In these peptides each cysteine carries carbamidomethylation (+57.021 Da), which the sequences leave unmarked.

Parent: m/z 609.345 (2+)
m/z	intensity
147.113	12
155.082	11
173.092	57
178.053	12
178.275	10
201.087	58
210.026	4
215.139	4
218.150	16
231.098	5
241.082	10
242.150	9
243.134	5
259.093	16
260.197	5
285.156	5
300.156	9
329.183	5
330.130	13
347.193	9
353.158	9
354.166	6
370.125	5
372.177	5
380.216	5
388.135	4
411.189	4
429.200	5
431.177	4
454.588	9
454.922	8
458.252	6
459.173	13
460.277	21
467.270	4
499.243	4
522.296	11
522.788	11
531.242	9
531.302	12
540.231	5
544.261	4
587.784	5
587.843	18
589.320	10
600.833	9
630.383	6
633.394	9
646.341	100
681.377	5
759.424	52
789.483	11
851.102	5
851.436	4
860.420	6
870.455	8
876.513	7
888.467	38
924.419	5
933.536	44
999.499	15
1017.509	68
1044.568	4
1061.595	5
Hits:
- [Carbamyl]-LQGSGVSLASKK [probable]
PTMs: carbamylation on the N-terminus
Chemical formula: C51H92N16O18
Calculated mass: 1216.6776 Da
Intensity explained: 17%
Bonds covered: 6 of 11
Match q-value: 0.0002
Measured neutral mass: 1216.675 Da
Ion assignments: 147.113 is y1 | 285.156 is b2 | 467.270 is y10(2+) | 522.296 is y11-H2O(2+) | 522.788 is y11-NH3(2+) | 531.302 is y11(2+) | 600.833 is p-NH3(2+) | 633.394 is y6 | 789.483 is y8 | 876.513 is y9 | 933.536 is y10 | 1044.568 is y11-NH3 | 1061.595 is y11

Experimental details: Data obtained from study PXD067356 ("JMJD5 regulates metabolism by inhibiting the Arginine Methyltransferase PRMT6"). The study covers Homo sapiens and Mus musculus. Experimental condition: genotype: JMJD5 wild type. The enzyme used for digestion was trypsin. For these measurements the instrument was Orbitrap Fusion Lumos and fragmentation was done by HCD.